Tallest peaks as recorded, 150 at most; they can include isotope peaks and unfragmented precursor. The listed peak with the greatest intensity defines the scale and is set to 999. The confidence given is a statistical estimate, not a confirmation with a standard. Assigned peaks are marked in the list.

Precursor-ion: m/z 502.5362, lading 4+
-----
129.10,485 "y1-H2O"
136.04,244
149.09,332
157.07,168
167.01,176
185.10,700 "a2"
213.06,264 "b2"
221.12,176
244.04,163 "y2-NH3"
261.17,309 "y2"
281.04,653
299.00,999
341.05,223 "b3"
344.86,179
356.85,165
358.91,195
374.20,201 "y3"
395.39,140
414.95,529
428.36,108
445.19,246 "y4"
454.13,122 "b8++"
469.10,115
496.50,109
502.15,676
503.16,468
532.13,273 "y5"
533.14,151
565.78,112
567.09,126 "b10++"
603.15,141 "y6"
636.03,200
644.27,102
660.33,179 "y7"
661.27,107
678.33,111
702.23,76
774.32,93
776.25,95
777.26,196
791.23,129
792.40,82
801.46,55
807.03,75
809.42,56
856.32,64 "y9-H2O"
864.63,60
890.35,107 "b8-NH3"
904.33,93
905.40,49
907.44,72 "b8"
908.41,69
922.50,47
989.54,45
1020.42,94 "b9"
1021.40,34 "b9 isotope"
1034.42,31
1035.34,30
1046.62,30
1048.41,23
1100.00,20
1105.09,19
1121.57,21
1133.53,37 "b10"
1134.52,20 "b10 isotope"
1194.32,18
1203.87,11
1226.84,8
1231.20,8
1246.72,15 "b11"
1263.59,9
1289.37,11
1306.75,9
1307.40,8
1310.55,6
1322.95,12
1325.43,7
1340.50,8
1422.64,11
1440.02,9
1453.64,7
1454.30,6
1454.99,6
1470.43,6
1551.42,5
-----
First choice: VIQVENSHIILTGASALNK
Reliability: 0.99
Not ruled out: none
Precursor mass error: -0.2 ppm | Explained intensity: 33% | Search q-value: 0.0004 | Source protein: acetyl-CoA carboxylase (LOC108715603, A0A1L8HZX3) | Taxon: Xenopus laevis | Observed mass: 2006.116 Da | Order not shown by the fragments: V1-I2, V4-H8, N18-K19

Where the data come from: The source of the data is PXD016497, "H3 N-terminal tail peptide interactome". Material from Xenopus laevis was analysed. Conditions of this sample: material: egg extract; extract: biotinylated H3.3 N-terminal tail peptide pull-down, streptavidin beads. The proteins had been digested by trypsin. Instrument: Orbitrap Fusion; fragmentation: HCD. Fragment tolerance: 0.5 m/z.